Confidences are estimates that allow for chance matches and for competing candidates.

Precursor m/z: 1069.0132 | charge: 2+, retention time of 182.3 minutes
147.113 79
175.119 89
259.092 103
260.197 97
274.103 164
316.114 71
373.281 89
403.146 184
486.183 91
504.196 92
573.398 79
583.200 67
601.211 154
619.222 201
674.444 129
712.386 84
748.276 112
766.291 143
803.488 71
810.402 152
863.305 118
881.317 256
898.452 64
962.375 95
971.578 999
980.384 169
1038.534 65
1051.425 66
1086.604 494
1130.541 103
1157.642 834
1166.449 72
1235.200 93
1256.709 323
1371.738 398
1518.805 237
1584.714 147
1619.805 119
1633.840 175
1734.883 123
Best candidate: SGEETDFDVADPAETSLLIK
Est. probability: 0.99
Modifications: none; Elemental formula: C92H145N21O37; Explained intensity: 86%; Cleavages seen: 15 of 19; Protein: DEAD-box helicase Dbp80 (Dbp80, O61305); Position in protein: 26-45; Organism: Drosophila melanogaster
Peak labels: 971.578 y9; 1157.642 y11; 1086.604 y10; 1371.738 y13; 1256.709 y12; 881.317 b8; 1518.805 y14; 619.222 b6; 403.146 b4; 1633.840 y15; 980.384 b9; 274.103 b3; 601.211 b6-H2O; 766.291 b7; 674.444 y6; 1734.883 y16; 863.305 b8-H2O; 748.276 b7-H2O; 259.092 EE internal; 260.197 y2; 962.375 b9-H2O; 504.196 b5; 486.183 b5-H2O; 373.281 y3; 147.113 y1; 573.398 y5; 1166.449 b11; 316.114 GEE internal; 803.488 y7; 1051.425 b10

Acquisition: The sample was prepared from Drosophila melanogaster. Sample conditions: strain: S2R+; material: cells; genotype: control knockdown (lacZ dsRNA). Digestion: trypsin. Mass spectrometer: Q Exactive Plus. Fragmentation method: HCD.